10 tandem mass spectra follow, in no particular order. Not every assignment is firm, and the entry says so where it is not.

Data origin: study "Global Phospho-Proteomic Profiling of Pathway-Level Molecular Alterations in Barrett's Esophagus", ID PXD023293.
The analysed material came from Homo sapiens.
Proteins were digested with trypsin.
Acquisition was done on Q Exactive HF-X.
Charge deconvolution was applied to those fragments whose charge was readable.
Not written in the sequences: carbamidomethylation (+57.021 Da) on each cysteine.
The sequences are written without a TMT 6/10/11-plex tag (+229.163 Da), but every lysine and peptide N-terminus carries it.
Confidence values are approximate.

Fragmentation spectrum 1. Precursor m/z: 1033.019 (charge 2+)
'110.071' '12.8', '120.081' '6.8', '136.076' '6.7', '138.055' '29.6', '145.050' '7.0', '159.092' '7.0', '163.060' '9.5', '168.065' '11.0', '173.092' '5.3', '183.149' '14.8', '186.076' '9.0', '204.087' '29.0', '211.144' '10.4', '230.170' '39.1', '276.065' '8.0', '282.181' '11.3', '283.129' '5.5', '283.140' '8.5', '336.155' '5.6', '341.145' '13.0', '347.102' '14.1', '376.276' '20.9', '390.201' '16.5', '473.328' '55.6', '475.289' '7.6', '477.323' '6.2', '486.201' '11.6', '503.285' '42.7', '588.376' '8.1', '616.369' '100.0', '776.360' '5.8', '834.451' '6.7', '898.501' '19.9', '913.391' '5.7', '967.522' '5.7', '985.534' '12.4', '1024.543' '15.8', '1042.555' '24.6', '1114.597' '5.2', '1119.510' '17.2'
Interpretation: CLLPGQSGPLCDALATY
Confidence in the match: strong, 90%
Assigned peaks:
283.129 → y2 +TY
390.201 → b1 +C
503.285 → b2 +L
616.369 → b3 +L
898.501 → b6 +PGQ
985.534 → b7 +S
1042.555 → b8 +G
336.155 → y3-H2O
967.522 → b7-H2O
1024.543 → b8-H2O
475.289 → a2
588.376 → a3
173.092 → int(AT)
183.149 → int(LP-CO)
211.144 → int(LP)
276.065 → int(CD)
283.140 → int(PGQ)
347.102 → int(CDA)
486.201 → int(PLCD)
136.076 → imm. Y
230.170 → cleaved tag

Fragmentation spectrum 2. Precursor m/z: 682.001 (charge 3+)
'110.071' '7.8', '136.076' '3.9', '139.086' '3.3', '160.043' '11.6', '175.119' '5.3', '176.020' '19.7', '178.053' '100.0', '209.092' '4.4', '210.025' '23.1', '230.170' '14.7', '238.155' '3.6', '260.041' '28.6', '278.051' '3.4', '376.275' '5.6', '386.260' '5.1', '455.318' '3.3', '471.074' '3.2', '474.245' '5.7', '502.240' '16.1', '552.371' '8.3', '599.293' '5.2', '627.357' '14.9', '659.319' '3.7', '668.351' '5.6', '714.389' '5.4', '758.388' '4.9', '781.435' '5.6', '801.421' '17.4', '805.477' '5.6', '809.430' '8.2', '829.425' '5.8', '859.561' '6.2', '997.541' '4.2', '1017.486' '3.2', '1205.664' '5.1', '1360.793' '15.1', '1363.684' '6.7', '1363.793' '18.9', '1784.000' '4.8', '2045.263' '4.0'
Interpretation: EEGGGVAMGMYNQDK
Confidence in the match: strong, 85%
Assigned peaks:
376.275 → y1 +K
659.319 → b5
758.388 → b6 +V
829.425 → b7 +A
1017.486 → b9 +MG
136.076 → imm. Y
230.170 → cleaved tag

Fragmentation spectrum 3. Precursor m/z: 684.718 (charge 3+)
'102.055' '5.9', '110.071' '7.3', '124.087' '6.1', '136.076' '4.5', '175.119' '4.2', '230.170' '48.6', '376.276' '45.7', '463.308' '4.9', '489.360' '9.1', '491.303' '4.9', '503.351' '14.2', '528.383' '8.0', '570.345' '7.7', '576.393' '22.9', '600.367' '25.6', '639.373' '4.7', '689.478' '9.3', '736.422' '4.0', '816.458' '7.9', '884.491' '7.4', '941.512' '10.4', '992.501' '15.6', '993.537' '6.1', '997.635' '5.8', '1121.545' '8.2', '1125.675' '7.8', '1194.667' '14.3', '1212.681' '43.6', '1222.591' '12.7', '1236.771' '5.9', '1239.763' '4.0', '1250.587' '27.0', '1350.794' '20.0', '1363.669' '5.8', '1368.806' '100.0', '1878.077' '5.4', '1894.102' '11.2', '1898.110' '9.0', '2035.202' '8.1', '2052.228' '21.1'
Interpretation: VRN(deam)NYDEEIISLK
Confidence in the match: strong, 95%
Assigned peaks:
376.276 → y1 +K
489.360 → y2 +L
576.393 → y3 +S
689.478 → y4 +I
600.367 → b3 +VRN(deam)
992.501 → b6 +NYD
1121.545 → b7 +E
1250.587 → b8 +E
1363.669 → b9 +I
1222.591 → a8
102.055 → imm. E
136.076 → imm. Y
230.170 → cleaved tag

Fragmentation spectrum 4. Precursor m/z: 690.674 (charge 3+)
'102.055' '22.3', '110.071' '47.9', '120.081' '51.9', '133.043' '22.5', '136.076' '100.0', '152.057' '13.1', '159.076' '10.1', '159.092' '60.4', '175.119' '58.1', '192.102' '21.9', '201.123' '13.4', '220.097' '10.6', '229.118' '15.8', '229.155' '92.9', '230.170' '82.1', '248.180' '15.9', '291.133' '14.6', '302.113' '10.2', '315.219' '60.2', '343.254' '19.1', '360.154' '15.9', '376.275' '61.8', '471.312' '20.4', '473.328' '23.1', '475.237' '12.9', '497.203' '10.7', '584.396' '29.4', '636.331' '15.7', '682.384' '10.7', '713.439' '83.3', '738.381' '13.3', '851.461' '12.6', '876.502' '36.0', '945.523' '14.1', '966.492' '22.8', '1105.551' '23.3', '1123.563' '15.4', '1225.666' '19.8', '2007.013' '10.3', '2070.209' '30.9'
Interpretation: LQLEYCSLSAASCEPL
Confidence in the match: strong, 90%
Assigned peaks:
229.155 → y2 +PL
343.254 → b1 +L
471.312 → b2 +Q
584.396 → b3 +L
713.439 → b4 +E
876.502 → b5 +Y
1123.563 → b7 +CS
1105.551 → b7-H2O
102.055 → imm. E
133.043 → imm. C(cam)
136.076 → imm. Y
230.170 → cleaved tag

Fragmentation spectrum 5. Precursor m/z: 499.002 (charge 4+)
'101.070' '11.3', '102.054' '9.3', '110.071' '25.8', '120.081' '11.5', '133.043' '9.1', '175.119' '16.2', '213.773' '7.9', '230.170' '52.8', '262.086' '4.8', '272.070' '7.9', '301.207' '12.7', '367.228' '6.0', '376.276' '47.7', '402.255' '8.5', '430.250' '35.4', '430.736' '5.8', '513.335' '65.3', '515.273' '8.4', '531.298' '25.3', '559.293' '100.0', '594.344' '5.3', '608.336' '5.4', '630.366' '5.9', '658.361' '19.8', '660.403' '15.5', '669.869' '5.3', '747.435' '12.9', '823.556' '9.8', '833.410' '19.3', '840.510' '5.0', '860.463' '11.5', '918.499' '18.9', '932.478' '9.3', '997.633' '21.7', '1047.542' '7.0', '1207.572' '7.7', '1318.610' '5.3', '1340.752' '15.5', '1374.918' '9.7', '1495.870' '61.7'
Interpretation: AEEVQCEGNSFHK
Confidence in the match: very strong, 99%
Assigned peaks:
376.276 → y1 +K
513.335 → y2 +H
660.403 → y3 +F
747.435 → y4 +S
918.499 → y6 +GN
1047.542 → y7 +E
1207.572 → y8 +C
301.207 → b1 +A
430.250 → b2 +E
559.293 → b3 +E
658.361 → b4 +V
515.273 → y7-H2O++
1318.610 → y9-NH3
402.255 → a2
531.298 → a3
630.366 → a4
101.070 → imm. Q
102.054 → imm. E
110.071 → imm. H
120.081 → imm. F
133.043 → imm. C(cam)
230.170 → cleaved tag

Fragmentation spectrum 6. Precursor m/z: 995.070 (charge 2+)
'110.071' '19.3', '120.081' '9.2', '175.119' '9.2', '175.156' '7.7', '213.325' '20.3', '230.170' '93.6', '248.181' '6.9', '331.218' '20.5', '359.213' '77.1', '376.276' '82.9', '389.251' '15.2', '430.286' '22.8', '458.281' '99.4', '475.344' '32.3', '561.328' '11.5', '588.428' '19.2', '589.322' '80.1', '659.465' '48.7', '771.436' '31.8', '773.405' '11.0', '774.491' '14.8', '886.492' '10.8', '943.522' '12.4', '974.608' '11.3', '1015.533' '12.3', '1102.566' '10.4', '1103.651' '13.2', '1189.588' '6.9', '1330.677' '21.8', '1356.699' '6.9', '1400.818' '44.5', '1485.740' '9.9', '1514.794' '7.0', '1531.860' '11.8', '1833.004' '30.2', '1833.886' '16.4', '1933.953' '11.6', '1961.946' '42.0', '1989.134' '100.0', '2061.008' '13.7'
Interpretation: EVMPSIQ(deam)SLDALVK
Confidence in the match: very strong, 99%
Assigned peaks:
376.276 → y1 +K
475.344 → y2 +V
588.428 → y3 +L
659.465 → y4 +A
774.491 → y5 +D
974.608 → y7 +SL
1103.651 → y8 +Q(deam)
1400.818 → y11 +PSI
1531.860 → y12 +M
359.213 → b1 +E
458.281 → b2 +V
589.322 → b3 +M
773.405 → b5 +PS
886.492 → b6 +I
1015.533 → b7 +Q(deam)
1102.566 → b8 +S
1330.677 → b10 +LD
1514.794 → b12 +AL
331.218 → a1
430.286 → a2
561.328 → a3
1989.134 → p
230.170 → cleaved tag

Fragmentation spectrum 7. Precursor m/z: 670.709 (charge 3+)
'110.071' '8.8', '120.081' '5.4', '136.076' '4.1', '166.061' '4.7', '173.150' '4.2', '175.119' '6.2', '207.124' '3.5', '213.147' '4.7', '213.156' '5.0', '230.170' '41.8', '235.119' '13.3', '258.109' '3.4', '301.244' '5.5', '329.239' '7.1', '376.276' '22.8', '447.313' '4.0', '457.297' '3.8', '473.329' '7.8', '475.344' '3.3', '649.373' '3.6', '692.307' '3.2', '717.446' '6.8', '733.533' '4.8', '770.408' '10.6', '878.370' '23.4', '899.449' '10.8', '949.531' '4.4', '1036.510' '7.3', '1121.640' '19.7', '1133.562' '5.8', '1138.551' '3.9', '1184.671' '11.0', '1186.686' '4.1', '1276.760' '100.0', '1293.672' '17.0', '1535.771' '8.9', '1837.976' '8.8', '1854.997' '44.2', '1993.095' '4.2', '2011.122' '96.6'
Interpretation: EGEKEFDQNVK
Confidence in the match: weak, 55%
Assigned peaks:
376.276 → y1 +K
475.344 → y2 +V
717.446 → y4 +QN
1293.672 → b7
1535.771 → b9 +QN
120.081 → imm. F
230.170 → cleaved tag

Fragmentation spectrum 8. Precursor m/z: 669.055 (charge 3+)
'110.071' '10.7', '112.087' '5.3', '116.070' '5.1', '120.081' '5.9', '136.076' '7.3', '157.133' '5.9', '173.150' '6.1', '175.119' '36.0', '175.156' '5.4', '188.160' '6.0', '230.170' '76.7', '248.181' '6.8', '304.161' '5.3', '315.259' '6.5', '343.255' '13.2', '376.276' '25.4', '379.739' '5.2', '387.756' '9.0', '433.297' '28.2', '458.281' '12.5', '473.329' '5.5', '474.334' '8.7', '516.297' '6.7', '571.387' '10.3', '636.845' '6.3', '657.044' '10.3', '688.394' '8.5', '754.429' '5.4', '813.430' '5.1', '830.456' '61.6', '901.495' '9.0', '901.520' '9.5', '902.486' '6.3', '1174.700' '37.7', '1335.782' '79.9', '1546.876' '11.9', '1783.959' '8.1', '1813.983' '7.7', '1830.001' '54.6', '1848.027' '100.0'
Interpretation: IDRTDAISEEKLR picked at isotope +1
Confidence in the match: very strong, 99%
Assigned peaks:
175.119 → y1 +R
387.756 → y4++ +EKL
1174.700 → y8
1546.876 → y11 +RTD
516.297 → y11+++
343.255 → b1 +I
458.281 → b2 +D
830.456 → b5 +RTD
901.495 → b6 +A
813.430 → b5-NH3
315.259 → a1
112.087 → imm. R-NH3
230.170 → cleaved tag

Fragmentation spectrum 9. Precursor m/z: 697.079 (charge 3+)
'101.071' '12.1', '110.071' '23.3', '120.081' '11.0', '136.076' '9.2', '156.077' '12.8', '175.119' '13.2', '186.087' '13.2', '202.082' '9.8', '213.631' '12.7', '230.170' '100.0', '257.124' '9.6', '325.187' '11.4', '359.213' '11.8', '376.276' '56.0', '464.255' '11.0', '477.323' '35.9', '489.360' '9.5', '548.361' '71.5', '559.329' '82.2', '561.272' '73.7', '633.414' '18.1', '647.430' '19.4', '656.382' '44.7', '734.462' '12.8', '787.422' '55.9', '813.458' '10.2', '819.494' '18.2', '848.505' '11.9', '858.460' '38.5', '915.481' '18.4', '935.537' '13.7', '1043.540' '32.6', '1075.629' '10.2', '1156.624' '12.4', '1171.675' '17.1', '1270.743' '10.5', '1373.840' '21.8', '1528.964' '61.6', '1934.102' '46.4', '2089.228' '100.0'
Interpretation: ESN(deam)GPVKVWGSIK
Confidence in the match: very strong, 98%
Assigned peaks:
376.276 → y1 +K
489.360 → y2 +I
633.414 → y4 +GS
819.494 → y5 +W
1528.964 → y10
359.213 → b1 +E
561.272 → b3 +SN(deam)
1171.675 → b7
1270.743 → b8 +V
2089.228 → p
230.170 → cleaved tag

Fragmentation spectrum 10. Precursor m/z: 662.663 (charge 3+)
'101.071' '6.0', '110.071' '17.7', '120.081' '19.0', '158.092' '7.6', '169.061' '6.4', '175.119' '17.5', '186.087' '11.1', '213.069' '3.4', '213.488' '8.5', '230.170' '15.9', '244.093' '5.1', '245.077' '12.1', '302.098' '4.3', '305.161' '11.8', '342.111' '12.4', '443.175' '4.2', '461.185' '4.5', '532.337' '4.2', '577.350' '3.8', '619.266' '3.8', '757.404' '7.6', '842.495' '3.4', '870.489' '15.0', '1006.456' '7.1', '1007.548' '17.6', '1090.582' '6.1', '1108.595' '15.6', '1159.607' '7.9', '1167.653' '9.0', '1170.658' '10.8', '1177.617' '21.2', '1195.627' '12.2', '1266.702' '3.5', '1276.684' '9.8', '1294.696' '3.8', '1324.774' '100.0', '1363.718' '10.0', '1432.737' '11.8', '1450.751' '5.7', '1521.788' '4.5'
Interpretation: LDQGNLHTSVSSAQGQD
Confidence in the match: strong, 90%
Assigned peaks:
757.404 → b5
870.489 → b6 +L
1007.548 → b7 +H
1108.595 → b8 +T
1195.627 → b9 +S
1294.696 → b10 +V
244.093 → y2-H2O
245.077 → y2-NH3
302.098 → y3-NH3
1090.582 → b8-H2O
1177.617 → b9-H2O
1276.684 → b10-H2O
1363.718 → b11-H2O
1450.751 → b12-H2O
1521.788 → b13-H2O
842.495 → a6
1266.702 → a10
101.071 → imm. Q
110.071 → imm. H
230.170 → cleaved tag